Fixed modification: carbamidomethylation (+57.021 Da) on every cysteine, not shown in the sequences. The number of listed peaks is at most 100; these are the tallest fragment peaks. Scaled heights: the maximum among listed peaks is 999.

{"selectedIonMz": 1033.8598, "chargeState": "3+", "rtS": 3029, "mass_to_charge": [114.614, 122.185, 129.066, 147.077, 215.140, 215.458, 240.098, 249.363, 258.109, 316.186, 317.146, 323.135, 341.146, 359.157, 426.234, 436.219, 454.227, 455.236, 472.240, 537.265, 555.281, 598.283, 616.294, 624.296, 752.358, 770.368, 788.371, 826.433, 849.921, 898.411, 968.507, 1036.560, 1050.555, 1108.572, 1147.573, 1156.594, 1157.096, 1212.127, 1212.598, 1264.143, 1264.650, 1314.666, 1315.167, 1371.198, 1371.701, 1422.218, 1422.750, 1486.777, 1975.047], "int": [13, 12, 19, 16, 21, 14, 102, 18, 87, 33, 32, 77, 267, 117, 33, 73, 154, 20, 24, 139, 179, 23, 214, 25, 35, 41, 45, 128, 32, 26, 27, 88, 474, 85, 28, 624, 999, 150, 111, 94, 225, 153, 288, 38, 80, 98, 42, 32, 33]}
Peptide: Q[Deamidated]QTLTSQPDPSSEERPPALPLPLPGGEEK
Confidence: likely, 80%
Other possibilities: QQ[Deamidated]TLTSQPDPSSEERPPALPLPLPGGEEK (long shot, 10%)
Protein: Synaptotagmin-3 (SYT3, Q9BQG1)
Location: 235-263
Organism: Homo sapiens
Annotated peaks for the first candidate: 215.140: int TL, 240.098: b(2)-H2O, 258.109: b(2), 316.186: int TLT, 317.146: int TSQ, 341.146: b(3)-H2O, 359.157: b(3), 454.227: b(4)-H2O, 472.240: b(4), 555.281: b(5)-H2O, 598.283: y(6)-H2O, 616.294: y(6), 770.368: b(7)-H2O, 788.371: b(7), 826.433: y(8), 1036.560: y(10), 1050.555: y(20) 2+, 1156.594: y(22) 2+, 1157.096: y(22) 2+ isotope, 1264.143: y(24) 2+, 1264.650: y(24) 2+ isotope, 1314.666: y(25) 2+, 1315.167: y(25) 2+ isotope, 1371.198: y(26) 2+, 1371.701: y(26) 2+ isotope

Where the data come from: organism=Homo sapiens. Spectra were acquired by HCD fragmentation.